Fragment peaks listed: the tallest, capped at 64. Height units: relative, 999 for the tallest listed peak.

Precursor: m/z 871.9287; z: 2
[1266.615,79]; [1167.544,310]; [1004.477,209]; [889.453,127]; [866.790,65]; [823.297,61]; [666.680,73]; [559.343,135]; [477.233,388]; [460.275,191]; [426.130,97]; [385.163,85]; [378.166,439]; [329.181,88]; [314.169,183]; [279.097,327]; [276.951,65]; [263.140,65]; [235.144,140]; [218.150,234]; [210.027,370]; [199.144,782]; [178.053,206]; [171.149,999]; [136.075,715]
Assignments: 218.150 -> y2 +AK | 460.275 -> y4 +LE | 559.343 -> y5 +V | 889.453 -> y8 +SNE | 1004.477 -> y9 +D | 1167.544 -> y10 +Y | 1266.615 -> y11 +V | 199.144 -> b2 +VV | 477.233 -> b4 +YD | 329.181 -> y3-H2O | 171.149 -> a2 | 235.144 -> internal VY-CO | 263.140 -> internal VY | 279.097 -> internal YD | 314.169 -> internal LEA | 378.166 -> internal VYD | 136.075 -> Y immonium
Peptide candidates:
* VVYDVYDSNEVLEAK	very strong, 99%
Modifications: none; Molecular formula: C78H119N17O28; Monoisotopic mass: 1741.8410 Da; Cleavages seen: 8 of 14; Measured neutral mass: 1741.843 Da; Order taken from the database: Y3-D4, S8-E10, L12-E13, A14-K15

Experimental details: Cleavage enzyme: trypsin. Acquired on Orbitrap Fusion. Fragment m/z values are singly charged equivalents where a charge could be assigned, and as recorded otherwise.